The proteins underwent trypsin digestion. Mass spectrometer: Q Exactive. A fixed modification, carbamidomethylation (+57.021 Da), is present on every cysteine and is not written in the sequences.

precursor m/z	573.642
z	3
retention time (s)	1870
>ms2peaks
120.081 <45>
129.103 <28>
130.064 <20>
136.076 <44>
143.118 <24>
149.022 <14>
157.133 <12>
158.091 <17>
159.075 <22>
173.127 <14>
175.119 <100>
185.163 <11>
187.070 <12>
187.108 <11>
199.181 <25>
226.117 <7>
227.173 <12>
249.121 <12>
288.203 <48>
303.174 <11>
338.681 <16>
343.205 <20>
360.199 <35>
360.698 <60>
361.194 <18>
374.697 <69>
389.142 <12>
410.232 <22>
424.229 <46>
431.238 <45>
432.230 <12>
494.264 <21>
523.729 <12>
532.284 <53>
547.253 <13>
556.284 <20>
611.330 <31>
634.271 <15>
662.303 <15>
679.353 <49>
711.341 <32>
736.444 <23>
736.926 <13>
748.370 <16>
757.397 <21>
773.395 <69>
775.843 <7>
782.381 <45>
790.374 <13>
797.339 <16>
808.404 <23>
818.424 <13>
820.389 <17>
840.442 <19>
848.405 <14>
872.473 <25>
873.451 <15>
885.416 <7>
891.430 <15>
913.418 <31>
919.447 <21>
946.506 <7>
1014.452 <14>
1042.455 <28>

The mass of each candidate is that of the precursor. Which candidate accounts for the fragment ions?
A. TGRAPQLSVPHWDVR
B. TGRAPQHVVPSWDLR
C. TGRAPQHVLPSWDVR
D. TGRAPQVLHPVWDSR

B, namely TGRAPQHVVPSWDLR. The b and y ions that match come to 4 for A, 12 for B, 8 for C and 4 for D.

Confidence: very strong, 99%
Annotated peaks: b3^2+ (158.091), b2 (159.075), y1 (175.119), y2 (288.203), y5^2+ (338.681), b7^2+ (374.697), b8^2+ (424.229), b6 (611.330), b7 (748.370), y6 (773.395), y7 (872.473), b9 (946.506)